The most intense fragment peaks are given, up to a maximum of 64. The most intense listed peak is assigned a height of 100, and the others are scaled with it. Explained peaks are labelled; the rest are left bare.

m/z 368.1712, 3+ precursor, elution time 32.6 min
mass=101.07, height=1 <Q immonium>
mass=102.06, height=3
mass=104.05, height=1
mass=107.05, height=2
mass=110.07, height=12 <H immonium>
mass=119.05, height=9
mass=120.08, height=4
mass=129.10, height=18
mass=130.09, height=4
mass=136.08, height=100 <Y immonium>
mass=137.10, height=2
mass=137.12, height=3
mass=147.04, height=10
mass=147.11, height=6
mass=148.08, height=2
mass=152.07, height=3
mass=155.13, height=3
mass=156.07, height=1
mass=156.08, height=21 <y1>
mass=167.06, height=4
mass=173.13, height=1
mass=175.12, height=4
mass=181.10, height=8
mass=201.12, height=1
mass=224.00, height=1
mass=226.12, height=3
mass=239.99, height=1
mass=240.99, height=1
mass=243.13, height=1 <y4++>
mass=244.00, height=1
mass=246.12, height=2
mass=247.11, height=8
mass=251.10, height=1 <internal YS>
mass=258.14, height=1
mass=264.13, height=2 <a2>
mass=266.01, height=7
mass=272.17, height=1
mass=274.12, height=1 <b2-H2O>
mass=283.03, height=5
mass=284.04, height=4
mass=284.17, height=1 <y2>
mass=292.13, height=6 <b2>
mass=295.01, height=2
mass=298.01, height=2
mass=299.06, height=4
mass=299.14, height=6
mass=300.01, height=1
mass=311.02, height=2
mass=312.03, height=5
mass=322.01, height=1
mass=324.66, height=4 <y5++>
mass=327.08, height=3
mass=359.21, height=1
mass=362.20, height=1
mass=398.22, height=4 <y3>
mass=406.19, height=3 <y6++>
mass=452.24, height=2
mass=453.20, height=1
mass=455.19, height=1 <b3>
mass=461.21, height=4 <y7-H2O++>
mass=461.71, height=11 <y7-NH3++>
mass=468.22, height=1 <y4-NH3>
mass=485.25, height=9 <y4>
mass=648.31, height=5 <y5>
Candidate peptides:
* YQYYSNKH, 0.99
Precursor error: +3.5 ppm | Explained intensity: 55% | Residues the ladder does not order: Y1-Q2

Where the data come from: The origin of the sample is Homo sapiens. Recorded for this sample: material: prostate tissue (FFPE radical prostatectomy); extract: whole cell protein extract, SAX fractionated; method: Super-SILAC spike-in reference, Q Exactive. Fragmentation was done with HCD.